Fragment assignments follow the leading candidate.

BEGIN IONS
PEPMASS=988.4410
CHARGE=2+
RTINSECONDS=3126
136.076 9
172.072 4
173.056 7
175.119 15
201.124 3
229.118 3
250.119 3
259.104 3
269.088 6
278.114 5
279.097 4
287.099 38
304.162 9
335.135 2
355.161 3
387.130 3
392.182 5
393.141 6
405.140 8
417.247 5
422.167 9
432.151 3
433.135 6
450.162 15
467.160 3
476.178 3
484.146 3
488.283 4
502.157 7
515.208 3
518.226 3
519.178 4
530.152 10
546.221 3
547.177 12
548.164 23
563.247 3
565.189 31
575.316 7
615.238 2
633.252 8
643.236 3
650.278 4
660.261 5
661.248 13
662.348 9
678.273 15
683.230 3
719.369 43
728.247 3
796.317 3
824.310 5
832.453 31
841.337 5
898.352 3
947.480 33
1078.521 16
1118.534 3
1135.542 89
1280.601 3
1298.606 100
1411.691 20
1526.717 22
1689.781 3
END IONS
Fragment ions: 136.08 Y immonium; 172.07 int GN; 173.06 b2; 175.12 y1; 201.12 int DI-CO; 229.12 int DI; 250.12 int NY-CO; 259.10 a3; 269.09 b3-H2O; 278.11 int NY; 279.10 int YD; 287.10 b3; 304.16 y2; 335.14 int GNY; 392.18 int YDI; 393.14 int NYD; 417.25 y3; 422.17 a4; 432.15 b4-H2O; 433.14 b4-NH3; 450.16 b4; 467.16 int YGMD; 488.28 y4; 547.18 b5-H2O; 548.16 b5-NH3; 565.19 b5; 575.32 y5; 650.28 a6; 660.26 b6-H2O; 661.25 b6-NH3; 662.35 y6; 678.27 b6; 719.37 y7; 824.31 b7-NH3; 832.45 y8; 841.34 b7; 898.35 b8; 947.48 y9; 1078.52 y10; 1135.54 y11; 1280.60 y12-H2O; 1298.61 y12; 1411.69 y13; 1526.72 y14; 1689.78 y15
Top candidate: DGNYDIYGMDIGSSAIER
Estimated confidence: 99%
PTMs: none
Theoretical neutral mass: 1974.8629 Da
Taxon: Photorhabdus laumondii
Precursor neutral mass: 1974.867 Da

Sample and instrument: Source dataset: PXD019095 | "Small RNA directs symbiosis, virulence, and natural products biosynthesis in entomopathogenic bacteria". organism=Photorhabdus laumondii. The proteins underwent trypsin digestion. The mass spectrometer was Q Exactive.